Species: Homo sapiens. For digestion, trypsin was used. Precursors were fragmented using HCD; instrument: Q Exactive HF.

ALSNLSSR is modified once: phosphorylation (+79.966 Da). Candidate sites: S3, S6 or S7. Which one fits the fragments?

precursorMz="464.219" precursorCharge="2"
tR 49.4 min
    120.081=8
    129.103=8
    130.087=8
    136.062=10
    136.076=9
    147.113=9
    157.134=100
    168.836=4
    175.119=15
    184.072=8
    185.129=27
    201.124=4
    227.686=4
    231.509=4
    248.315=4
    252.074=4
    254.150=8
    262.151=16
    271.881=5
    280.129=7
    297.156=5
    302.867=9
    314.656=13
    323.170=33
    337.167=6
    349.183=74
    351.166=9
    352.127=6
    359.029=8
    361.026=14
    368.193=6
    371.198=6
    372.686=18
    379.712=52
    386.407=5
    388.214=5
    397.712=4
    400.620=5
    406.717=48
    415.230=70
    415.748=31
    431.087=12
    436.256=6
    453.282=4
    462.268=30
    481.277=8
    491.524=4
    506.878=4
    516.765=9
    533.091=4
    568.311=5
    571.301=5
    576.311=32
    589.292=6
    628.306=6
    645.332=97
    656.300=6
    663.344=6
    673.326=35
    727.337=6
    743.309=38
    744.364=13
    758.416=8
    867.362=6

The signal assigned to y3 at 349.183, y4 at 462.268 and y5 at 576.311 is compatible with S3 and not with S6. Fits S3, not S7: y3 at 349.183, y4 at 462.268 and y5 at 576.311. Assigned site S3: ALS(+79.97)NLSSR.

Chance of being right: 0.99
Ion assignments: 157.134 [a2] | 645.332 [y6-H3PO4] | 349.183 [y3] | 415.230 [precursor-H3PO4 2+] | 379.712 [y7-H3PO4 2+] | 743.309 [y6] | 323.170 [y6-H3PO4 2+] | 576.311 [y5] | 462.268 [y4] | 185.129 [b2] | 262.151 [y2] | 175.119 [y1] | 254.150 [b3-H3PO4] | 481.277 [b5-H3PO4] | 758.416 [y7-H3PO4] | 368.193 [b4-H3PO4] | 352.127 [b3] | 568.311 [b6-H3PO4] | 201.124 [internal LS]